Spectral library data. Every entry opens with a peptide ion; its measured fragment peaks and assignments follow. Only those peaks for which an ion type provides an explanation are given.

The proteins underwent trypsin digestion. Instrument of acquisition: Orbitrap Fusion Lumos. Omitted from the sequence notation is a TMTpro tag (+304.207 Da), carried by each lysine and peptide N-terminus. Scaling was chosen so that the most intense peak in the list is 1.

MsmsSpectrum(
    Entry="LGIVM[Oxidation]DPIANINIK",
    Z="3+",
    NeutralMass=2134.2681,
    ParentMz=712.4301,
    mz=[183.149,186.088,200.140,211.144,228.135,263.069,282.181,305.215,326.172,362.137,396.224,418.297,451.321,475.320,560.412,564.405,588.404,659.482,660.435,661.420,678.447,687.473,791.537,834.508,885.538,888.550,905.574,949.535,959.585,976.612,1159.673,1230.716],
    intensity=[0.247,0.070,0.051,0.086,0.090,0.160,0.081,0.056,0.040,0.175,0.083,0.151,0.784,0.132,0.108,0.244,0.630,0.029,0.040,0.079,0.743,0.648,0.135,0.224,0.272,0.052,0.147,1.000,0.084,0.171,0.069,0.046],
    ion=["int(PI-28)","int(AN)","int(NI-28)","int(PI)","int(NI)","int(M[Oxidation]D)","int(PIA)","cleaved tag","int(DPI)","int(VM[Oxidation]D)","int(PIAN)","b1","y1","b2","a3","y2","b3","a4","y3-18","y3-17","y3","b4","y4","b5","b6-64","y5-17","y5","b6","y6-17","y6","b8","b9"]
)
Match confidence: confident, 99%

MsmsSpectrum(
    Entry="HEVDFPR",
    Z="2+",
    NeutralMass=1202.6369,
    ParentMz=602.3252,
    mz=[175.119,255.145,272.172,305.214,384.202,393.209,402.213,414.277,419.240,442.275,515.266,534.266,571.316,593.815,633.335,670.381,762.375,785.411,904.481,932.474],
    intensity=[0.129,0.153,0.140,0.052,0.026,0.165,0.044,0.034,1.000,0.125,0.038,0.037,0.126,0.021,0.110,0.039,0.061,0.390,0.044,0.072],
    ion=["y1","y2-17","y2","cleaved tag","b4-18(2+)","b4(2+)","y3-17","a1","y3","b1","b6(2+)","y4","b2","precursor-17(2+)","y5","b3","y6","b4","a5","b5"]
)
Match confidence: confident, 99%

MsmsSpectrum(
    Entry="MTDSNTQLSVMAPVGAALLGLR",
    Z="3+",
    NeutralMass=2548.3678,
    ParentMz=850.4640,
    mz=[345.227,436.257,652.331,739.362,770.486,853.405,936.448,954.452,966.607,1037.640,1082.509,1168.687,1264.626,1354.791],
    intensity=[0.062,0.092,0.229,0.165,0.185,0.285,0.073,0.229,1.000,0.289,0.138,0.502,0.066,0.144],
    ion=["y3","b1","b3","b4","y8","b5","b6-18","b6","y10","y11","b7","y12","b9-18","y14"]
)
Match confidence: confident, 99%